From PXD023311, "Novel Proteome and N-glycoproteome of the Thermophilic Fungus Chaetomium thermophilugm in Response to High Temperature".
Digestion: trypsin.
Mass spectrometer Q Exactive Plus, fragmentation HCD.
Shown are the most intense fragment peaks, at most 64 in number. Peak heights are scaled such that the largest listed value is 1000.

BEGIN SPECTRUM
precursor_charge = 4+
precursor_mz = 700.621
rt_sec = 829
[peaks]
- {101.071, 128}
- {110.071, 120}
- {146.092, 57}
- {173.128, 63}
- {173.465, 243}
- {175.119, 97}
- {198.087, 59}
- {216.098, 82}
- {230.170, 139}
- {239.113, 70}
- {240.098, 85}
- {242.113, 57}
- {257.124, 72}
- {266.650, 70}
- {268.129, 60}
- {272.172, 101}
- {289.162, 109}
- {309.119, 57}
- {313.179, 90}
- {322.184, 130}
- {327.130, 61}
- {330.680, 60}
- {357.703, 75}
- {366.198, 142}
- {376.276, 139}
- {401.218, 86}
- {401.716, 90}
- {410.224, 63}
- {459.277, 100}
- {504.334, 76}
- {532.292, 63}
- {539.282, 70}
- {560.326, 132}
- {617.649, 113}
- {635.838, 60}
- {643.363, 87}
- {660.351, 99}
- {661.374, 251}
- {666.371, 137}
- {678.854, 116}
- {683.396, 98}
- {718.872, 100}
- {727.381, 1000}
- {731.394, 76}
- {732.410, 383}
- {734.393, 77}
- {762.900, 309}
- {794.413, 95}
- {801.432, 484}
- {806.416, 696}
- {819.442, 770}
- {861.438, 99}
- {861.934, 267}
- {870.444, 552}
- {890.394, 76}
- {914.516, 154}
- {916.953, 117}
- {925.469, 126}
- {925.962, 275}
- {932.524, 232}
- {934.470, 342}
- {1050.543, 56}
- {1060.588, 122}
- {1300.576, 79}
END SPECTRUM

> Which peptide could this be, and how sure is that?
[TMT6plex]-TQTTASIQQSAPSTTQQQPSARPR
Confidence in the match: very strong, 99%

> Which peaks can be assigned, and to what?
175.12 y1 | 272.17 y2 | 683.40 y6 | 678.85 y12++ | 727.38 y13++ | 762.90 y14++ | 806.42 y15++ | 870.44 y16++ | 934.47 y17++ | 459.28 b2 | 560.33 b3 | 661.37 b4 | 732.41 b5 | 819.44 b6 | 932.52 b7 | 1060.59 b8 | 666.37 y6-NH3 | 1050.54 y9-NH3 | 718.87 y13-NH3++ | 861.44 y16-H2O++ | 861.93 y16-NH3++ | 925.47 y17-H2O++ | 925.96 y17-NH3++ | 643.36 b4-H2O | 801.43 b6-H2O | 914.52 b7-H2O | 198.09 internal-QS-H2O | 216.10 internal-QS | 257.12 internal-QQ | 101.07 immonium Q | 230.17 cleaved tag

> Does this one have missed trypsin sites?
None.

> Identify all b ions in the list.
b2, b3, b4, b5, b6, b7 and b8.